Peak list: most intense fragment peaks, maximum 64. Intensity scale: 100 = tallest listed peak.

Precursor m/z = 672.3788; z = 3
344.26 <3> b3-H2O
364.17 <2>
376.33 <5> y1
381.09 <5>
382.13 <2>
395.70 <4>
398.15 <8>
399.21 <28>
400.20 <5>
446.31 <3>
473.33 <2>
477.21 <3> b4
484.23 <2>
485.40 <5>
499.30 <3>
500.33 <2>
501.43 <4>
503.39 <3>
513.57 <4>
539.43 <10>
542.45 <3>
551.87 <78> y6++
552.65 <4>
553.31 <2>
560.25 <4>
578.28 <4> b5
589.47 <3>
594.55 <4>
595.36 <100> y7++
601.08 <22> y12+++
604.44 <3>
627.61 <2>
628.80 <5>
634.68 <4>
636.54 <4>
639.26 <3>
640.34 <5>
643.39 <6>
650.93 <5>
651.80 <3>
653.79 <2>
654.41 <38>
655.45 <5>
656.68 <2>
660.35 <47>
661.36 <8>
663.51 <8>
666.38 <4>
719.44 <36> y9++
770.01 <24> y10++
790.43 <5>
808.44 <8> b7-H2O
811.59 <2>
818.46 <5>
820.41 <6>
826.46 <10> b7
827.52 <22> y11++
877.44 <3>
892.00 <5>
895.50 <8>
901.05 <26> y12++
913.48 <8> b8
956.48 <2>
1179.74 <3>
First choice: LTFDTTFSPNTGK[TMT6plex]K[TMT6plex]
Confidence: very high, 99%
Mods: a TMT 6/10/11-plex tag on K13 and a TMT 6/10/11-plex tag on K14; Cleavages seen: 7 of 13; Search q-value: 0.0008; Taxon: Mus musculus; Neutral mass: 2014.115 Da; Order taken from the database: L1-T2, T6-F7, P9-K13

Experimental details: Source species: Mus musculus. Protease for the digest: trypsin. MS2 fragmentation method: CID. Fragment m/z values are accurate only to about 0.5.